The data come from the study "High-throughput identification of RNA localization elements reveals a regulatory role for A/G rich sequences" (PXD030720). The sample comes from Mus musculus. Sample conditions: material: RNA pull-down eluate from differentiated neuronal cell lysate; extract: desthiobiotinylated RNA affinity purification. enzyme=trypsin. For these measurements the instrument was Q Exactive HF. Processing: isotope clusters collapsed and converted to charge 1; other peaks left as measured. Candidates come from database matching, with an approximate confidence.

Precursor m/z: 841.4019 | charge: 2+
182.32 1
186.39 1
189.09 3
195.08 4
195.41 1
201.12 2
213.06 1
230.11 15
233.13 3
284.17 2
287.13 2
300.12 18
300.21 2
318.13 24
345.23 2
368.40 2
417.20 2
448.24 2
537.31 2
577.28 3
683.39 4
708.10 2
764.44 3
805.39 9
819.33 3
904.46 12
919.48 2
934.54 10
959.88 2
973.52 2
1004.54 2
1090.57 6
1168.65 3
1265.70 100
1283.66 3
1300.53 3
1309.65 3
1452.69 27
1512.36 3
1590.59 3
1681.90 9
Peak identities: 448.24 (y4), 577.28 (y5 +E), 805.39 (y7 +DL), 904.46 (y8 +V), 1090.57 (y10 +SV), 1452.69 (y14), 230.11 (b2 +TQ), 287.13 (b3 +G)
Best hit: TQGSSMSVVDLESDVK
Reliability: 0.90
Competing matches: none close
Theoretical neutral mass: 1680.7876 Da; Backbone bonds with an ion: 7 of 15; Neutral mass: 1680.789 Da